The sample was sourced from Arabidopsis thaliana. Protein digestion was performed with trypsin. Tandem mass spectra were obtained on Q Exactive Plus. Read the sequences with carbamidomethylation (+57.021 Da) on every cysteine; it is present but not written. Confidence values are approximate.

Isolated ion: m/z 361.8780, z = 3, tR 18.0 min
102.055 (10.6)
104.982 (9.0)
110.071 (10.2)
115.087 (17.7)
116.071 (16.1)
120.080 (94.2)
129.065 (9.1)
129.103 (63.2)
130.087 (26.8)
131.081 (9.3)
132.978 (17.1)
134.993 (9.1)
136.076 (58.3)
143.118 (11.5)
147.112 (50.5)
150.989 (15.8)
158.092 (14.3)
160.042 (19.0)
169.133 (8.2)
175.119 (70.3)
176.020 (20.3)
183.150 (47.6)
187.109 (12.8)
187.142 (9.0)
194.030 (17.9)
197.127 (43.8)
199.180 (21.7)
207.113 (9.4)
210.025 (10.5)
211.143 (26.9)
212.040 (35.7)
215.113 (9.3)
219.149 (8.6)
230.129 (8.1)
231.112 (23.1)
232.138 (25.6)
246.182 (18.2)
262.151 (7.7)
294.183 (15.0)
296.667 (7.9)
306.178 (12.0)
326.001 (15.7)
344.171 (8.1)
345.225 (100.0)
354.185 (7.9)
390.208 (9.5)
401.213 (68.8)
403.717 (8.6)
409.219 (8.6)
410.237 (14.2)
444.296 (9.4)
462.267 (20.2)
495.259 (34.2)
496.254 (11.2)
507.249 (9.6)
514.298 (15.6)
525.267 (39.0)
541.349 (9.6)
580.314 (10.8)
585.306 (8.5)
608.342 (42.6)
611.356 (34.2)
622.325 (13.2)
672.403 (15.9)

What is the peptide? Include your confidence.
EGKLDPVIGR
How sure: 99%

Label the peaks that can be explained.
a1 = 102.06 | y1-17 = 158.09 | y1 = 175.12 | y2-17 = 215.11 | y2 = 232.14 | y3 = 345.23 | b4-18 = 410.24 | y4 = 444.30 | b5-18 = 525.27 | y5 = 541.35 | b6-18 = 622.33

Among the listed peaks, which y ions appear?
y1, y2, y3, y4 and y5.

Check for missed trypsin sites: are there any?
The sequence shows 1: after K3.